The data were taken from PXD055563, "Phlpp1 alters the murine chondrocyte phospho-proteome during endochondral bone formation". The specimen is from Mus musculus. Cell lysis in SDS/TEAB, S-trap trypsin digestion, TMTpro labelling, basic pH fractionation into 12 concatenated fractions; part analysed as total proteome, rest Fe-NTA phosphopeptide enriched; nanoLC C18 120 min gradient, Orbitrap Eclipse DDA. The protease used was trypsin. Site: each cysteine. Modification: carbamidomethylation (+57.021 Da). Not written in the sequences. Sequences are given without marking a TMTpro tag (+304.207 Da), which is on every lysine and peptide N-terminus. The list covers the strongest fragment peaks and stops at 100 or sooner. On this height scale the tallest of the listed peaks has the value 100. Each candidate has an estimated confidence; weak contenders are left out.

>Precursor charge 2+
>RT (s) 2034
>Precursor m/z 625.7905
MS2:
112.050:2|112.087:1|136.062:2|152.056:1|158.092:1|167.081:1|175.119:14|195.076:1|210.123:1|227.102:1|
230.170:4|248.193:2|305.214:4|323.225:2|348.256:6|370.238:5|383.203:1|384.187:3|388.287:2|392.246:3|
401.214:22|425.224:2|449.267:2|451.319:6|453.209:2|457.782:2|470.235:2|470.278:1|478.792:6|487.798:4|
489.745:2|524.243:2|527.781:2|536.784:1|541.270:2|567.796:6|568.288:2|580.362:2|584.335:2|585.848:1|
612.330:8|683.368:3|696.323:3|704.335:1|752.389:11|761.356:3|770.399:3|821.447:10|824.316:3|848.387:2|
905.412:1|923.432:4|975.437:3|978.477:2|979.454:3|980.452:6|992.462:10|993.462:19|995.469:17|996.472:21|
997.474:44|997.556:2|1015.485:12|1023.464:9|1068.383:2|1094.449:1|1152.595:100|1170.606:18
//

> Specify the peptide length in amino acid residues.
8 residues in total.

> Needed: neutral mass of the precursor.
From (m/z − 1.00728) × 2 we get 1249.566 Da.

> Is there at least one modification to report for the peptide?
Yes, it has phosphorylation on S5.

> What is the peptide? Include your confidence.
SGYAS(+79.97)PER
Confidence: 0.99

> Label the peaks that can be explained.
401.214 y(3), 175.119 y(1), 752.389 b(5)-98, 612.330 b(3), 305.214 whole tag, 683.368 b(4), 384.187 y(3)-17, 761.356 y(7)-98, 392.246 b(1), 978.477 b(7)-98, 584.335 a(3), 449.267 b(2), 470.235 y(4)-98, 541.270 y(5)-98, 158.092 y(1)-17, 112.087 immonium R-17, 383.203 y(3)-18, 704.335 y(6)-98

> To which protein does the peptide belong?
Zinc finger protein 777 (Zfp777, B9EKF4), residues 655 to 662.